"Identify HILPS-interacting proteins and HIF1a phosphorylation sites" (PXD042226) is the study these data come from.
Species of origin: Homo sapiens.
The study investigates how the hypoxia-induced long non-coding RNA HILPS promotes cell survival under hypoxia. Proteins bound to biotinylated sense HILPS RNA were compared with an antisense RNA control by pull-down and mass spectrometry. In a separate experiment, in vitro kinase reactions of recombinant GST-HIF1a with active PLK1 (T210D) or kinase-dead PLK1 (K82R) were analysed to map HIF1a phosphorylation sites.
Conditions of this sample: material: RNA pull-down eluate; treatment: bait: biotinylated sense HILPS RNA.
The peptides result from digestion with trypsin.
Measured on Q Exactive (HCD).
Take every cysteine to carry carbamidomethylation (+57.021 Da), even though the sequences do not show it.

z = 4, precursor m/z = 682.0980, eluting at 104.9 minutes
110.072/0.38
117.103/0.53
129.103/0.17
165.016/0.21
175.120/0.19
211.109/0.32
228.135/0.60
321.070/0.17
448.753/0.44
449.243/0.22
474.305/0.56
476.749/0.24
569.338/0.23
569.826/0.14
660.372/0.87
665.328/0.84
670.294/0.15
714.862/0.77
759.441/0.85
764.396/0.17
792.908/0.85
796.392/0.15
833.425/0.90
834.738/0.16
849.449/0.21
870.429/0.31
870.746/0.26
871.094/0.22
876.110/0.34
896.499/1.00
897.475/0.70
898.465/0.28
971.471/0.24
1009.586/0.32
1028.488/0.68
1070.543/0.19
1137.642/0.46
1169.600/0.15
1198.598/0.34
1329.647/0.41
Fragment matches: -
Best hit: unassigned
Neutral mass: 2724.363 Da